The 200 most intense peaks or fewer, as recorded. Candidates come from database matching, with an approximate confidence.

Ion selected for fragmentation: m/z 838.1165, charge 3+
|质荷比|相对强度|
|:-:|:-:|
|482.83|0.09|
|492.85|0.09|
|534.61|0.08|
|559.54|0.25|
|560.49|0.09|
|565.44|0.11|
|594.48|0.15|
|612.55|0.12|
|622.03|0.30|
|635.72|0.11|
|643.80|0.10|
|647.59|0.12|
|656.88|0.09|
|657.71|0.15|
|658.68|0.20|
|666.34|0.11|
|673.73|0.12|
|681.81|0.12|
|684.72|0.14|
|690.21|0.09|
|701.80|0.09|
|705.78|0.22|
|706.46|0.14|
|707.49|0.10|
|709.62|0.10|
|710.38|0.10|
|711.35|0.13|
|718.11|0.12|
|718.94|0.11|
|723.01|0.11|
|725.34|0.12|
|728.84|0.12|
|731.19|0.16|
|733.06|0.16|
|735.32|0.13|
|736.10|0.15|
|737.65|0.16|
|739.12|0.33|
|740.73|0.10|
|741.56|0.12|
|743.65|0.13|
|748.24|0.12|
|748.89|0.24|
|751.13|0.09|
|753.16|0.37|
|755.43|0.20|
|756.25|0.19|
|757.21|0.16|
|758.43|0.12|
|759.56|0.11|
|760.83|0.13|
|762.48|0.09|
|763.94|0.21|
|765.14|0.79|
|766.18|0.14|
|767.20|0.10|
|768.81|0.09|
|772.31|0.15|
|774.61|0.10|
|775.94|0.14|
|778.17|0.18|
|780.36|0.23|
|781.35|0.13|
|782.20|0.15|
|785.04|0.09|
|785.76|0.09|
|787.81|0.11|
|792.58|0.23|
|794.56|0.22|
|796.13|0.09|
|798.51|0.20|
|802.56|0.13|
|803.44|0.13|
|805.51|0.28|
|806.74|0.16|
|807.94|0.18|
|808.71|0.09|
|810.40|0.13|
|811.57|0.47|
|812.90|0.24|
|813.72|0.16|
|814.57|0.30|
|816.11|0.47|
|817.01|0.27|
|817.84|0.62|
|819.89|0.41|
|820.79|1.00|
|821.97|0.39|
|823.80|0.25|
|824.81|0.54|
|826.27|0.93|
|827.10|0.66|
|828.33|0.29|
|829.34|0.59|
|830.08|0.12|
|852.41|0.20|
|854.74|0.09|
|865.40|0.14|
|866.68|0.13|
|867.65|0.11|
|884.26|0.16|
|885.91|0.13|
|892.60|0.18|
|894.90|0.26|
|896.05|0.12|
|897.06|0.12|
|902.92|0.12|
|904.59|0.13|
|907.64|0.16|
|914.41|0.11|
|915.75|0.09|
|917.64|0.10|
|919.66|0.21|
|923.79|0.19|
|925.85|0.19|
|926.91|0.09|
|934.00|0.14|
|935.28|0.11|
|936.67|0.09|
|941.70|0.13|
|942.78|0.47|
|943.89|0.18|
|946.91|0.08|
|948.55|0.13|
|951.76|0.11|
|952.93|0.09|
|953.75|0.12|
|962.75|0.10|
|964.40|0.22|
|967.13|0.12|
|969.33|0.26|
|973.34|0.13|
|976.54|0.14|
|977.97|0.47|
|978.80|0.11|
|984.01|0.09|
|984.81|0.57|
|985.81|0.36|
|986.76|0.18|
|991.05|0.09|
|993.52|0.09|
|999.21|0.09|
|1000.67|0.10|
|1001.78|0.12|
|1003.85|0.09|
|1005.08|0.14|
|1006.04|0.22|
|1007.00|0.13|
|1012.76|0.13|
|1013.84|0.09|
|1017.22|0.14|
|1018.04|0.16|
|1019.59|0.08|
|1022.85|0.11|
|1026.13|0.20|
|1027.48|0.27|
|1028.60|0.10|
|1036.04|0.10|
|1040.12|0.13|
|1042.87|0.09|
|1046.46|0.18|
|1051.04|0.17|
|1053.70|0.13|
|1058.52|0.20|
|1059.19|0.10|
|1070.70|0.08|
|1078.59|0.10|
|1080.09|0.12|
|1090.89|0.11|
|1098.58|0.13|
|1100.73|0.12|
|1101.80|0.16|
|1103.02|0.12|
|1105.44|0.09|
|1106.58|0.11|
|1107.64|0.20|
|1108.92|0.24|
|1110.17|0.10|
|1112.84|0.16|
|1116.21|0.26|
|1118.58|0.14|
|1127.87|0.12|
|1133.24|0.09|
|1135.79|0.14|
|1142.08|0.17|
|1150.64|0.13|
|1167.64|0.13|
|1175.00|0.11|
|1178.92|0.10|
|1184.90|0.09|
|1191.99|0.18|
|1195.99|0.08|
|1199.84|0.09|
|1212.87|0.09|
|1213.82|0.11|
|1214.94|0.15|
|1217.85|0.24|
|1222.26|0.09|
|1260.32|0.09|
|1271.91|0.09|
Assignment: NPADTIIVTGFIANTPDNVPTTLK
Certainty: 0.90
Mods: none
Chemical formula: C112H182N28O37
Monoisotopic mass: 2511.3221 Da
Share of listed intensity explained: 7%
Bond coverage: 3 of 23
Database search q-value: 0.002
Precursor neutral mass: 2511.328 Da
Explained peaks:
b7+	725.34
b15++	765.14
b19++	977.97
y9+	984.81
y9+ iso1	985.81

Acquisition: Species sampled: Selaginella moellendorffii. Recorded for this sample: run type: fraction series; material: green tissue; extract: native protein extract, size exclusion chromatography; fraction: SEC fraction 06. Proteins were proteolysed with trypsin. Analysis was carried out on Orbitrap Fusion Lumos. Fragment tolerance: 0.5 m/z.